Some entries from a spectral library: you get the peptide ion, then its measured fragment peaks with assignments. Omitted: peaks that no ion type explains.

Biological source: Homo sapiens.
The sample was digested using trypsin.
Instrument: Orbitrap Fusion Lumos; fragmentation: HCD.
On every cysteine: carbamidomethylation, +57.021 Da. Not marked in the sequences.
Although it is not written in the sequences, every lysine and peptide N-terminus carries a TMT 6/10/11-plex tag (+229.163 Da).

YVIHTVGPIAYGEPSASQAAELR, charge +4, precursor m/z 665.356
110.07: 0.28 [H immonium]
136.08: 0.52 [Y immonium]
167.08: 0.21 [int(PS-H2O)]
175.12: 0.32 [y1]
185.09: 0.13 [int(PS)]
187.07: 0.10 [int(GE)]
230.17: 0.42 [cleaved tag]
288.20: 0.37 [y2]
371.73: 0.20 [b4++]
413.24: 0.30 [b5-H2O++]
417.25: 0.10 [y3]
422.25: 0.37 [b5++]
462.78: 0.13 [b6-H2O++]
488.28: 0.26 [y4]
492.30: 0.14 [b2]
500.29: 0.89 [b7++]
515.27: 0.31 [y10++]
548.82: 0.12 [b8++]
549.32: 0.15 [b8++ isotope]
559.32: 0.43 [y5]
596.36: 0.10 [b9-H2O++]
605.37: 0.85 [b9++]
640.88: 1.00 [b10++]
687.38: 0.23 [y6]
722.41: 0.13 [b11++]
742.44: 0.19 [b4]
750.92: 0.24 [b12++]
751.42: 0.27 [b12++ isotope]
774.41: 0.59 [y7]
815.45: 0.31 [b13++]
843.49: 0.21 [b5]
845.45: 0.39 [y8]
924.55: 0.10 [b6-H2O]
932.48: 0.50 [y9]
942.55: 0.18 [b6]
999.57: 0.19 [b7]
1029.53: 0.87 [y10]
Confidence: 0.99

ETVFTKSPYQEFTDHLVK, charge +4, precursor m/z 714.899
110.07: 0.44 [H immonium]
120.08: 0.15 [F immonium]
185.09: 0.06 [int(SP)]
185.16: 0.08 [int(LV-CO)]
213.16: 0.03 [int(LV)]
223.15: 0.04 [int(HL-CO)]
225.10: 0.06 [int(DH-CO)]
230.17: 0.38 [cleaved tag]
251.15: 0.08 [int(HL)]
253.09: 0.07 [int(DH)]
354.14: 0.03 [int(TDH)]
359.21: 0.07 [b1]
363.25: 0.23 [y4++]
376.28: 0.49 [y1]
389.18: 0.05 [int(PYQ)]
412.25: 0.03 [y5-NH3++]
420.76: 0.06 [y5++]
460.26: 0.07 [b2]
471.29: 0.05 [y6++]
475.34: 1.00 [y2]
544.82: 0.08 [y7++]
559.33: 0.15 [b3]
582.86: 0.20 [b6++]
588.43: 0.52 [y3]
617.37: 0.08 [b7-H2O++]
626.37: 0.37 [b7++]
706.40: 0.08 [b4]
710.40: 0.14 [p-H2O++++]
710.65: 0.21 [p-NH3++++]
710.90: 0.20 [p-NH3++++ isotope]
725.49: 0.13 [y4]
756.43: 0.27 [b9++]
757.06: 0.14 [b15+++]
757.40: 0.22 [b15+++ isotope]
803.43: 0.05 [y11++]
807.45: 0.04 [b5]
820.46: 0.29 [b10++]
840.52: 0.10 [y5]
876.47: 0.06 [b11-NH3++]
884.98: 0.44 [b11++]
941.56: 0.08 [y6]
958.52: 0.12 [b12++]
959.02: 0.16 [b12++ isotope]
1000.53: 0.06 [b13-NH3++]
1009.04: 0.10 [b13++]
1057.55: 0.06 [b14-H2O++]
1058.04: 0.11 [b14-NH3++]
1066.56: 0.66 [b14++]
1088.64: 0.03 [y7]
Confidence: 0.99

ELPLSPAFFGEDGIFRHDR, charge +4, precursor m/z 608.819
110.07: 0.12 [H immonium]
120.08: 0.35 [F immonium]
141.10: 0.20 [int(PA-CO)]
157.10: 0.04 [int(SP-CO)]
169.10: 0.18 [int(PA)]
175.12: 0.34 [y1]
185.09: 0.04 [int(SP)]
230.17: 0.16 [cleaved tag]
256.13: 0.06 [int(SPA)]
290.15: 0.03 [y2]
316.17: 0.07 [int(PAF)]
331.22: 0.04 [a1]
359.21: 0.25 [b1]
427.21: 0.09 [y3]
444.30: 0.08 [a2]
450.74: 0.57 [y7++]
472.30: 1.00 [b2]
499.74: 0.03 [y8-NH3++]
508.26: 0.12 [y8++]
555.27: 0.05 [y14+++]
569.35: 0.13 [b3]
572.78: 0.03 [y9++]
592.29: 0.03 [y10-H2O++]
592.77: 0.05 [y10-NH3++]
601.29: 0.36 [y10++]
654.44: 0.14 [a4]
665.82: 0.05 [y11-H2O++]
674.82: 0.51 [y11++]
682.43: 0.54 [b4]
739.35: 0.04 [y12-H2O++]
739.85: 0.05 [y12-NH3++]
741.47: 0.11 [a5]
748.36: 0.67 [y12++]
751.45: 0.28 [b5-H2O]
769.46: 0.45 [b5]
774.87: 0.04 [y13-H2O++]
783.88: 0.46 [y13++]
823.40: 0.04 [y14-H2O++]
823.90: 0.06 [y14-NH3++]
832.40: 0.44 [y14++]
875.92: 0.12 [y15++]
883.46: 0.07 [y7-NH3]
937.55: 0.11 [b7]
1184.54: 0.05 [y10-NH3]
Confidence: 0.99

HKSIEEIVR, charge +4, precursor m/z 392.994
110.07: 0.06 [H immonium]
158.09: 0.09 [y1-NH3]
173.13: 0.07 [int(SI-CO)]
175.12: 0.45 [y1]
183.11: 0.02 [int(SI-H2O)]
184.12: 0.44 [b1++]
185.16: 0.05 [int(IV-CO)]
201.12: 0.03 [int(SI)]
213.16: 0.02 [int(IV)]
215.14: 0.09 [int(IE-CO)]
230.17: 1.00 [cleaved tag]
231.10: 0.02 [int(EE-CO)]
241.08: 0.04 [int(EE-H2O)]
242.17: 0.04 [b2+++]
243.13: 0.04 [int(IE)]
257.16: 0.16 [y2-NH3]
259.09: 0.07 [int(EE)]
271.18: 0.21 [b3+++]
274.19: 0.31 [y2]
339.23: 0.05 [a1]
354.17: 0.03 [int(IEE-H2O)]
362.75: 0.57 [b2++]
367.23: 0.15 [b1]
370.25: 0.03 [y3-NH3]
372.18: 0.03 [int(IEE)]
387.27: 0.30 [y3]
397.26: 0.36 [b3-H2O++]
406.26: 0.86 [b3++]
445.30: 0.03 [int(KS)]
453.80: 0.03 [b4-H2O++]
462.81: 0.16 [b4++]
498.30: 0.13 [y4-H2O]
516.31: 0.33 [y4]
527.33: 0.14 [b5++]
591.85: 0.05 [b6++]
627.35: 0.15 [y5-H2O]
645.35: 0.29 [y5]
Confidence: 0.99

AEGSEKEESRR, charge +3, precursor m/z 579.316
157.11: 0.05 [y1-H2O]
158.09: 0.03 [y1-NH3]
175.12: 0.59 [y1]
230.17: 0.21 [cleaved tag]
301.21: 0.04 [b1]
418.25: 0.06 [y3]
430.25: 0.06 [b2]
517.30: 0.05 [y6++]
521.79: 0.04 [b6-H2O++]
530.80: 0.03 [b6++]
573.31: 0.68 [p-H2O+++]
573.64: 1.00 [p-NH3+++]
595.33: 0.10 [b7++]
653.85: 0.06 [y9++]
659.85: 0.19 [b8++]
703.35: 0.11 [b5]
772.40: 0.05 [b10-H2O++]
772.90: 0.06 [b10-NH3++]
773.40: 0.06 [b10-NH3++ isotope]
781.41: 0.55 [b10++]
Confidence: 0.99